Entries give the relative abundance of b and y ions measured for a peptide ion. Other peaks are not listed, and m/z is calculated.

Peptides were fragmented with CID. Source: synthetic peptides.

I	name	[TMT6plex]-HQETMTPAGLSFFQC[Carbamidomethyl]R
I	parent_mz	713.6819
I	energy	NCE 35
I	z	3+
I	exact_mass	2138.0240
| peak_mz | Abundance | Ion |
| ---: | ---: | ---: |
| 248.147 | 120 | b2++ |
| 312.669 | 50 | b3++ |
| 335.150 | 80 | y2 |
| 363.193 | 160 | b4++ |
| 367.229 | 60 | b1 |
| 428.713 | 70 | b5++ |
| 463.208 | 110 | y3 |
| 479.237 | 340 | b6++ |
| 495.288 | 70 | b2 |
| 507.745 | 30 | y8++ |
| 527.763 | 60 | b7++ |
| 543.263 | 50 | y9++ |
| 563.282 | 430 | b8++ |
| 591.792 | 999 | b9++ |
| 610.277 | 270 | y4 |
| 624.330 | 100 | b3 |
| 642.314 | 160 | y11++ |
| 648.334 | 809 | b10++ |
| 691.850 | 739 | b11++ |
| 725.378 | 90 | b4 |
| 757.345 | 430 | y5 |
| 758.358 | 200 | y13++ |
| 765.385 | 80 | b12++ |
| 822.879 | 20 | y14++ |
| 838.919 | 340 | b13++ |
| 844.377 | 559 | y6 |
| 856.418 | 200 | b5 |
| 886.908 | 20 | y15++ |
| 902.948 | 310 | b14++ |
| 957.466 | 589 | b6 |
| 982.963 | 100 | b15++ |
| 1014.483 | 210 | y8 |
| 1054.519 | 10 | b7 |
| 1085.520 | 50 | y9 |
| 1125.556 | 40 | b8 |
| 1182.572 | 360 | y10 |
| 1283.620 | 30 | y11 |
//

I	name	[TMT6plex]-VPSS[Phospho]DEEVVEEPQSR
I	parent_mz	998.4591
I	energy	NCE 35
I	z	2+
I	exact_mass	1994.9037
| peak_mz | Abundance | Ion |
| ---: | ---: | ---: |
| 329.239 | 569 | b1 |
| 390.210 | 20 | y3 |
| 426.291 | 50 | b2 |
| 472.246 | 70 | y8++ |
| 487.262 | 689 | y4 |
| 513.323 | 110 | b3 |
| 536.767 | 70 | y9++ |
| 601.288 | 210 | y10++ |
| 616.305 | 619 | y5 |
| 658.802 | 100 | y11++ |
| 680.322 | 70 | b4 |
| 742.301 | 120 | y12++ |
| 745.348 | 470 | y6 |
| 785.817 | 390 | y13++ |
| 795.349 | 270 | b5 |
| 834.343 | 180 | y14++ |
| 844.416 | 629 | y7 |
| 924.391 | 380 | b6 |
| 943.484 | 999 | y8 |
| 1053.434 | 210 | b7 |
| 1072.527 | 240 | y9 |
| 1152.502 | 370 | b8 |
| 1201.570 | 689 | y10 |
| 1251.571 | 180 | b9 |
| 1316.596 | 310 | y11 |
| 1380.613 | 240 | b10 |
| 1483.595 | 50 | y12 |
| 1509.656 | 340 | b11 |
| 1570.627 | 500 | y13 |
| 1606.709 | 40 | b12 |
| 1667.680 | 569 | y14 |
| 1734.767 | 30 | b13 |
| 1821.799 | 80 | b14 |
//

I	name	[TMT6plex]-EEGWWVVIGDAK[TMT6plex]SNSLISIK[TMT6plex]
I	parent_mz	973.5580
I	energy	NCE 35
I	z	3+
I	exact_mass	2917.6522
| peak_mz | Abundance | Ion |
| ---: | ---: | ---: |
| 345.242 | 10 | y4++ |
| 359.213 | 80 | b1 |
| 376.276 | 330 | y1 |
| 445.300 | 20 | y6++ |
| 488.255 | 90 | b2 |
| 489.360 | 100 | y2 |
| 545.277 | 90 | b3 |
| 545.837 | 30 | y8++ |
| 576.392 | 200 | y3 |
| 689.476 | 110 | y4 |
| 724.466 | 110 | y9++ |
| 731.356 | 160 | b4 |
| 759.985 | 999 | y10++ |
| 802.560 | 100 | y5 |
| 817.498 | 140 | y11++ |
| 846.009 | 160 | y12++ |
| 889.592 | 160 | y6 |
| 902.551 | 290 | y13++ |
| 915.004 | 200 | b12++ |
| 917.435 | 260 | b5 |
| 952.085 | 629 | y14++ |
| 958.520 | 80 | b13++ |
| 1001.619 | 170 | y15++ |
| 1003.635 | 70 | y7 |
| 1015.541 | 90 | b14++ |
| 1016.504 | 340 | b6 |
| 1059.057 | 80 | b15++ |
| 1090.667 | 110 | y8 |
| 1094.659 | 190 | y16++ |
| 1115.572 | 420 | b7 |
| 1172.141 | 150 | b17++ |
| 1187.699 | 20 | y17++ |
| 1215.657 | 120 | b18++ |
| 1216.209 | 200 | y18++ |
| 1228.656 | 200 | b8 |
| 1272.199 | 100 | b19++ |
| 1280.731 | 90 | y19++ |
| 1285.678 | 70 | b9 |
| 1400.705 | 250 | b10 |
| 1447.925 | 20 | y9 |
| 1471.742 | 30 | b11 |
| 1518.962 | 30 | y10 |
| 1691.010 | 40 | y12 |
| 1804.094 | 10 | y13 |
//

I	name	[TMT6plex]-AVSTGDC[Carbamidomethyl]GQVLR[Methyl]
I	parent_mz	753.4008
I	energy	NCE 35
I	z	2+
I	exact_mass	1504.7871
| peak_mz | Abundance | Ion |
| ---: | ---: | ---: |
| 301.207 | 500 | b1 |
| 302.219 | 90 | y2 |
| 400.276 | 519 | b2 |
| 401.287 | 160 | y3 |
| 459.727 | 30 | y8++ |
| 487.308 | 260 | b3 |
| 510.251 | 10 | y9++ |
| 529.346 | 20 | y4 |
| 586.367 | 80 | y5 |
| 588.355 | 170 | b4 |
| 645.377 | 130 | b5 |
| 746.398 | 999 | y6 |
| 760.404 | 799 | b6 |
| 861.425 | 90 | y7 |
| 918.446 | 230 | y8 |
| 920.435 | 150 | b7 |
| 977.456 | 80 | b8 |
| 1019.494 | 270 | y9 |
| 1105.515 | 210 | b9 |
| 1106.526 | 759 | y10 |
| 1204.583 | 260 | b10 |
| 1205.594 | 519 | y11 |
| 1317.667 | 310 | b11 |
//

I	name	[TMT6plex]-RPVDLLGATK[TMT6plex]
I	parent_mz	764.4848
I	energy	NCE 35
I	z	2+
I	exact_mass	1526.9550
| peak_mz | Abundance | Ion |
| ---: | ---: | ---: |
| 376.276 | 110 | y1 |
| 386.271 | 250 | b1 |
| 473.792 | 10 | y7++ |
| 477.323 | 100 | y2 |
| 548.361 | 50 | y3 |
| 582.393 | 40 | b3 |
| 605.382 | 160 | y4 |
| 697.419 | 979 | b4 |
| 718.466 | 90 | y5 |
| 810.503 | 30 | b5 |
| 831.550 | 999 | y6 |
| 923.588 | 50 | b6 |
| 946.577 | 60 | y7 |
| 980.609 | 30 | b7 |
| 1051.646 | 30 | b8 |
| 1142.698 | 390 | y9 |
| 1152.694 | 30 | b9 |
//

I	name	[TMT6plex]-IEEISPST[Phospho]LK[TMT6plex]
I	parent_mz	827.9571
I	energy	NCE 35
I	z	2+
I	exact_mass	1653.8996
| peak_mz | Abundance | Ion |
| ---: | ---: | ---: |
| 343.254 | 170 | b1 |
| 376.276 | 529 | y1 |
| 471.249 | 30 | y6++ |
| 472.297 | 220 | b2 |
| 489.360 | 999 | y2 |
| 527.791 | 20 | y7++ |
| 592.312 | 10 | y8++ |
| 601.339 | 450 | b3 |
| 656.834 | 40 | y9++ |
| 670.374 | 50 | y3 |
| 714.424 | 709 | b4 |
| 757.406 | 360 | y4 |
| 801.456 | 819 | b5 |
| 854.459 | 280 | y5 |
| 898.508 | 190 | b6 |
| 941.491 | 220 | y6 |
| 985.540 | 100 | b7 |
| 1054.575 | 130 | y7 |
| 1166.554 | 50 | b8 |
| 1183.617 | 50 | y8 |
| 1279.638 | 40 | b9 |
| 1312.660 | 60 | y9 |
//

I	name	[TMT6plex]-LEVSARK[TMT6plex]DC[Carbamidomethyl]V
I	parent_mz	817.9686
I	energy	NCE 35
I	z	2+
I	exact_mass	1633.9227
| peak_mz | Abundance | Ion |
| ---: | ---: | ---: |
| 343.254 | 20 | b1 |
| 472.297 | 80 | b2 |
| 532.790 | 20 | y7++ |
| 571.365 | 30 | b3 |
| 582.324 | 60 | y8++ |
| 621.900 | 30 | b7++ |
| 658.397 | 30 | b4 |
| 679.414 | 999 | b8++ |
| 729.434 | 20 | b5 |
| 750.402 | 40 | y4 |
| 759.429 | 90 | b9++ |
| 885.536 | 20 | b6 |
| 906.503 | 10 | y5 |
| 977.540 | 10 | y6 |
| 1064.572 | 40 | y7 |
| 1163.640 | 50 | y8 |
| 1292.683 | 30 | y9 |
//

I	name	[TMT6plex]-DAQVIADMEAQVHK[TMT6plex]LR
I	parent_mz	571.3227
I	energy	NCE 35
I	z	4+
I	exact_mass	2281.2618
| peak_mz | Abundance | Ion |
| ---: | ---: | ---: |
| 323.234 | 20 | y3++ |
| 391.764 | 50 | y4++ |
| 416.234 | 10 | b2 |
| 441.298 | 30 | y5++ |
| 447.594 | 30 | y9+++ |
| 485.936 | 40 | y10+++ |
| 505.327 | 60 | y6++ |
| 509.615 | 170 | y11+++ |
| 540.846 | 90 | y7++ |
| 544.293 | 170 | b3 |
| 547.310 | 90 | y12+++ |
| 580.333 | 20 | y13+++ |
| 605.367 | 140 | y8++ |
| 643.361 | 500 | b4 |
| 645.461 | 40 | y3 |
| 665.696 | 10 | b14+++ |
| 670.887 | 180 | y9++ |
| 703.391 | 30 | b15+++ |
| 728.401 | 619 | y10++ |
| 756.445 | 80 | b5 |
| 763.919 | 999 | y11++ |
| 820.461 | 180 | y12++ |
| 827.482 | 20 | b6 |
| 869.995 | 30 | y13++ |
| 942.509 | 30 | b7 |
//

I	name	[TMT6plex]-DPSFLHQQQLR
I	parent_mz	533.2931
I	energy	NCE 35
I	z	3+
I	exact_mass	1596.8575
| peak_mz | Abundance | Ion |
| ---: | ---: | ---: |
| 175.119 | 150 | y1 |
| 288.203 | 70 | y2 |
| 336.693 | 20 | y5++ |
| 345.197 | 629 | b1 |
| 405.222 | 639 | y6++ |
| 416.262 | 120 | y3 |
| 442.250 | 30 | b2 |
| 461.764 | 140 | y7++ |
| 463.750 | 370 | b6++ |
| 529.282 | 10 | b3 |
| 544.320 | 420 | y4 |
| 578.815 | 30 | y9++ |
| 591.809 | 130 | b8++ |
| 627.341 | 999 | y10++ |
| 655.838 | 280 | b9++ |
| 672.379 | 899 | y5 |
| 676.350 | 519 | b4 |
| 712.380 | 300 | b10++ |
| 789.434 | 829 | b5 |
| 809.438 | 390 | y6 |
| 922.522 | 40 | y7 |
| 926.493 | 40 | b6 |
//

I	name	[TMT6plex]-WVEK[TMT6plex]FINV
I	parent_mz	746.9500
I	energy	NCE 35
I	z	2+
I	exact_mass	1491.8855
| peak_mz | Abundance | Ion |
| ---: | ---: | ---: |
| 416.250 | 120 | b1 |
| 501.313 | 130 | b4++ |
| 515.318 | 80 | b2 |
| 574.847 | 360 | b5++ |
| 631.389 | 699 | b6++ |
| 644.361 | 130 | b3 |
| 688.411 | 999 | b7++ |
| 849.540 | 110 | y5 |
| 978.582 | 100 | y6 |
| 1001.618 | 20 | b4 |
| 1077.651 | 150 | y7 |
| 1148.687 | 20 | b5 |
| 1261.771 | 10 | b6 |
//

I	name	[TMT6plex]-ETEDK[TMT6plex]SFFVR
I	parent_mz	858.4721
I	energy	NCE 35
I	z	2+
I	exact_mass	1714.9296
| peak_mz | Abundance | Ion |
| ---: | ---: | ---: |
| 359.213 | 90 | b1 |
| 421.256 | 30 | y3 |
| 460.260 | 40 | b2 |
| 506.811 | 559 | y6++ |
| 531.298 | 20 | b5++ |
| 564.324 | 100 | y7++ |
| 568.324 | 40 | y4 |
| 574.814 | 30 | b6++ |
| 589.303 | 120 | b3 |
| 628.845 | 30 | y8++ |
| 648.348 | 100 | b7++ |
| 655.356 | 80 | y5 |
| 679.369 | 410 | y9++ |
| 704.330 | 949 | b4 |
| 721.882 | 260 | b8++ |
| 771.416 | 340 | b9++ |
| 1012.614 | 999 | y6 |
| 1061.588 | 40 | b5 |
| 1127.641 | 150 | y7 |
| 1148.620 | 30 | b6 |
| 1256.684 | 40 | y8 |
| 1295.688 | 40 | b7 |
| 1357.731 | 140 | y9 |
| 1442.757 | 70 | b8 |
| 1541.825 | 190 | b9 |
//